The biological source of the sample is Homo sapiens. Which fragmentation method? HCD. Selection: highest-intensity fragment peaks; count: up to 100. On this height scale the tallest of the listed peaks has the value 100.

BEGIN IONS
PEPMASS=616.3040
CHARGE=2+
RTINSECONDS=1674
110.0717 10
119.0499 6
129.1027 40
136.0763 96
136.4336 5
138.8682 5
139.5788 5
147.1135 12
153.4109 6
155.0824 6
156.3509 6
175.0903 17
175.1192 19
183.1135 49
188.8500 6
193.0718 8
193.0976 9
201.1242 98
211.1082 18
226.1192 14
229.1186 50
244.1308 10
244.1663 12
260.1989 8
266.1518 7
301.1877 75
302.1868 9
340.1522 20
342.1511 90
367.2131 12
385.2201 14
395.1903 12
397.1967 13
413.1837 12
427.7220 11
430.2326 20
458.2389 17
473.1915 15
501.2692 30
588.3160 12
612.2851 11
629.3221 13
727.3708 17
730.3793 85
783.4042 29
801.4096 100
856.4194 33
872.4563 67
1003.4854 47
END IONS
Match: EVMAATQAEGPK
Estimated confidence: confident, 99%
Precursor mass error: +1.6 ppm | Explained intensity: 65% | Backbone bonds with an ion: 10 of 11 | Order taken from the database: E1-V2
Fragment annotation: 801.4096 -> y8 | 201.1242 -> a2 | 342.1511 -> b3-H2O | 730.3793 -> y7 | 301.1877 -> y3 | 872.4563 -> y9 | 229.1186 -> b2 | 1003.4854 -> y10 | 129.1027 -> y1-H2O | 501.2692 -> y5 | 783.4042 -> y8-H2O | 430.2326 -> y4 | 211.1082 -> b2-H2O | 226.1192 -> int(AAT-H2O) | 629.3221 -> y6 | 244.1663 -> y2 | 147.1135 -> y1 | 413.1837 -> b4-H2O | 427.7220 -> y9-H2O^2+ | 244.1308 -> int(AAT) | 155.0824 -> int(GP)